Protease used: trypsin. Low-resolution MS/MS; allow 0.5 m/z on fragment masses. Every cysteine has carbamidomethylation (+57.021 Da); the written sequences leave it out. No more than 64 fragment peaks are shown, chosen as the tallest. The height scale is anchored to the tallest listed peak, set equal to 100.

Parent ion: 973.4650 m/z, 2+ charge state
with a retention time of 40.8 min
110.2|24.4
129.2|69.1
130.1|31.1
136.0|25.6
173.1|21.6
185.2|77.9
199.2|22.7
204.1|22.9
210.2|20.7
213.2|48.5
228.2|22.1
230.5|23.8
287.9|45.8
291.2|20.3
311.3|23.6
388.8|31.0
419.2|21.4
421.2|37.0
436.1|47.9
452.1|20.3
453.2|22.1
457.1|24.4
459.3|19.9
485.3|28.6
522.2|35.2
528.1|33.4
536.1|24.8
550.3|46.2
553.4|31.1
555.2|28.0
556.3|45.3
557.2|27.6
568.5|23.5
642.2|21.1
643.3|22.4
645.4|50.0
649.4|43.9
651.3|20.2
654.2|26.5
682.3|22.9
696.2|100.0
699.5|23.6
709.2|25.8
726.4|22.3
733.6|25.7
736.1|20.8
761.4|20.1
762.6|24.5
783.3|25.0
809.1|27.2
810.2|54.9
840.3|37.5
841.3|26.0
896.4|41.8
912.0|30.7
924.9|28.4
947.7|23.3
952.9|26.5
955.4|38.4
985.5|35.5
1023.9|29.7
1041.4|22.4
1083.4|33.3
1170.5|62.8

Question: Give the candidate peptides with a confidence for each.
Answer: VLTGEYISKDGSPYCEK
Certainty: 99%

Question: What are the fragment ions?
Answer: 436.1 -> y3; 696.2 -> y5; 783.3 -> y6; 840.3 -> y7; 955.4 -> y8; 1083.4 -> y9; 1170.5 -> y10; 642.2 -> y11++; 213.2 -> b2; 645.4 -> b6-H2O; 185.2 -> a2; 136.0 -> Imm-Y; 841.3 -> y7 M+1

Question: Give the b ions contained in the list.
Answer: b2.